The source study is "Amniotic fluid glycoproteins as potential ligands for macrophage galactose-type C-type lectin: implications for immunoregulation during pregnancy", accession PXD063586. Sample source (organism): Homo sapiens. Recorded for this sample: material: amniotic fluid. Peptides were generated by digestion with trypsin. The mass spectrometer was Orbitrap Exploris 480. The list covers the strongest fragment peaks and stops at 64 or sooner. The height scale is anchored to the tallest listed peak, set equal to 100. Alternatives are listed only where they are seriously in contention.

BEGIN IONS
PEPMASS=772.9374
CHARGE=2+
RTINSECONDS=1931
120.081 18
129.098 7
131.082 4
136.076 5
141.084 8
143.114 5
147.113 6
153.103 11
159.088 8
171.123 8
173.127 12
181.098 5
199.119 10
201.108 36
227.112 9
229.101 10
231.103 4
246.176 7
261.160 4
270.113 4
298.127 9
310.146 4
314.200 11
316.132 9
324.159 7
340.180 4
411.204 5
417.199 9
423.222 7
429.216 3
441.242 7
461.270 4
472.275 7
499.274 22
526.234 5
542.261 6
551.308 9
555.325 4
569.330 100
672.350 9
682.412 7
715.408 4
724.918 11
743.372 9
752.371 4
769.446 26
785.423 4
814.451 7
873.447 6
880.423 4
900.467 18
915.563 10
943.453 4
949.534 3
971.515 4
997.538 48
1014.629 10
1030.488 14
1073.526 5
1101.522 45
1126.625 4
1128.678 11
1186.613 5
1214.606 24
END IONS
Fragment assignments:
417.199,y_4
971.515,y_9
461.270,b_4
915.563,b_8
1014.629,b_9
1128.678,b_10
173.127,a_2
120.081,imm F
Sequences that fit:
1) SILFLGK[+57.0215]VVNPTEA - 0.40